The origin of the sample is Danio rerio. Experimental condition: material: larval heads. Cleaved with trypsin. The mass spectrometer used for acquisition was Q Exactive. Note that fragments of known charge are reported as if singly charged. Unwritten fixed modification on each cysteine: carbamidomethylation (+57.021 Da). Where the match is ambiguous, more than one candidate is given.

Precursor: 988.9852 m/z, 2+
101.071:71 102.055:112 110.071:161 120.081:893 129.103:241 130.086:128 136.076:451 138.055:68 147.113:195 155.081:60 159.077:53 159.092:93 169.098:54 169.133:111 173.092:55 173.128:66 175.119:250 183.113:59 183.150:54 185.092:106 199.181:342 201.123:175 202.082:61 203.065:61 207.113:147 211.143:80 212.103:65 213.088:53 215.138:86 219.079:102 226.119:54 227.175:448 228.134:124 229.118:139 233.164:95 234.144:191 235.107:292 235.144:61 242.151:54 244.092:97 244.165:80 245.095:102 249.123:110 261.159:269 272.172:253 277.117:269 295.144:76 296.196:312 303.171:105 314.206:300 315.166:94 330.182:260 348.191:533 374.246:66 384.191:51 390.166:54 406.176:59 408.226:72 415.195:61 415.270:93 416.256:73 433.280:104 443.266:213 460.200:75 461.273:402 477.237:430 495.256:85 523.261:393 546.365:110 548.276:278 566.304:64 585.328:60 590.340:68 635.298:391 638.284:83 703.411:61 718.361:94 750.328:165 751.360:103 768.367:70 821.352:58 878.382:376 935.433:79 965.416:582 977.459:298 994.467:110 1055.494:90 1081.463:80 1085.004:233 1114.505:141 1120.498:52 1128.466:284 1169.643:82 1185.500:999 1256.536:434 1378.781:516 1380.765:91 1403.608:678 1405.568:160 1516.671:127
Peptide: LLSFLFAGYSGADSAQDSK
ID confidence: 99%
Modifications: none
Share of listed intensity explained: 60%
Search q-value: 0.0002
Protein match: Slow myosin heavy chain 1 isoform X1 (smyhc1, A0ACD6B7H9)
Protein's organism: Danio rerio
Measured neutral mass: 1975.956 Da
Fragment matches: 1185.50: y(12); 120.08: imm F; 1403.61: y(14); 965.42: y(10); 348.19: LSF internal; 136.08: imm Y; 227.18: b(2); 1256.54: y(13); 461.27: b(4); 635.30: y(6); 878.38: y(9); 199.18: a(2); 296.20: b(3)-H2O; 314.21: b(3); 235.11: SF internal; 1128.47: y(11); 261.16: FL internal; 330.18: LSF-H2O internal; 129.10: y(1)-H2O; 443.27: b(4)-H2O; 147.11: y(1); 234.14: y(2); 201.12: LS internal; 750.33: y(7); 207.11: SF-CO internal; 130.09: y(1)-NH3; 1516.67: y(15); 433.28: a(4); 244.09: QD internal; 233.16: FL-CO internal; 495.26: SFLF internal; 460.20: y(4)-NH3; 408.23: FLF internal; 101.07: imm Q; 173.13: LS-CO internal; 703.41: b(6)-H2O; 203.07: DS internal; 183.11: LS-H2O internal; 821.35: y(8); 159.08: SA internal